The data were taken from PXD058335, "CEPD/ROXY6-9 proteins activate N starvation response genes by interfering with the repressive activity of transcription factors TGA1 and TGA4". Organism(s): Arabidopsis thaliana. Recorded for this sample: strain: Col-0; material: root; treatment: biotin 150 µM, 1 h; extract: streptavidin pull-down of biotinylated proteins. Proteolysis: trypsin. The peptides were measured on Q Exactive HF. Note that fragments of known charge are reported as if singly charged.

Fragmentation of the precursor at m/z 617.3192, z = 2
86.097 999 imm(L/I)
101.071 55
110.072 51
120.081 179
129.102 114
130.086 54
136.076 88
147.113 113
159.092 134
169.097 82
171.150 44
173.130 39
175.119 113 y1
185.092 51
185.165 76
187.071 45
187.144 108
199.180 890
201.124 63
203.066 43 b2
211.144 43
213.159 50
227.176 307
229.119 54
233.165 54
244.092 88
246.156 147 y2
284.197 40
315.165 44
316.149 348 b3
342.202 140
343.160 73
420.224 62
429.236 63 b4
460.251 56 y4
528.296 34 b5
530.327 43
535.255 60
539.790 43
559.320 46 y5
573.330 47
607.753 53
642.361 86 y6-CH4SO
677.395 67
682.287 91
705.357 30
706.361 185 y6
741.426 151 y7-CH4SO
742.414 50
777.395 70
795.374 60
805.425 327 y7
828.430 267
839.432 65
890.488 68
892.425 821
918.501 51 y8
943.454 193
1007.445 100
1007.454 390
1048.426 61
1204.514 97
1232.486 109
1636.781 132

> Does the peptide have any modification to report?
Yep: oxidation on M6.

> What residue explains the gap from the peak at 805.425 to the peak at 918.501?
It works out to 113.076, which fits leucine or isoleucine (L/I) (residue mass 113.084).

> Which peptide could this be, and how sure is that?
SDLIVM[+15.9949]VVDAR - fairly confident
Probably mixed in: LIDPLM[+15.9949]DC[+57.0215]LK/2 at m/z 617.31, with 147.113 y1, 227.176 b2, 342.202 b3, 420.224 y3, 535.255 y4, 682.287 y5, 795.374 y6, 892.425 y7, 1007.454 y8